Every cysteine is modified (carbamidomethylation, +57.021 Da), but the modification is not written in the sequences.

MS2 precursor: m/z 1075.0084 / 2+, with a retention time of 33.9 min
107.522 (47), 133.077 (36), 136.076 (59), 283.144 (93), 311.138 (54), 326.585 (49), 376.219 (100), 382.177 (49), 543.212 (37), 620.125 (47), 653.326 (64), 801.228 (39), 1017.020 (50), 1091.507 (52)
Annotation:
- y3, 376.219
- y5, 653.326
- b2, 311.138
- b3, 382.177
- a2, 283.144
- immonium Y, 136.076
Call: YFASGEESAVQDLVNYTQK
P(correct): 0.60
Measured neutral mass: 2148.002 Da

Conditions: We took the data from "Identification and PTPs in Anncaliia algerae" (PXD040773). organism=Anncaliia algerae. Sample conditions: material: purified polar tubes from germinated spores; extract: sequential extract: 2.5% SDS, then 2.5% SDS with 100 mM DTT. The sample was digested using trypsin. Acquisition: HCD on Q Exactive HF.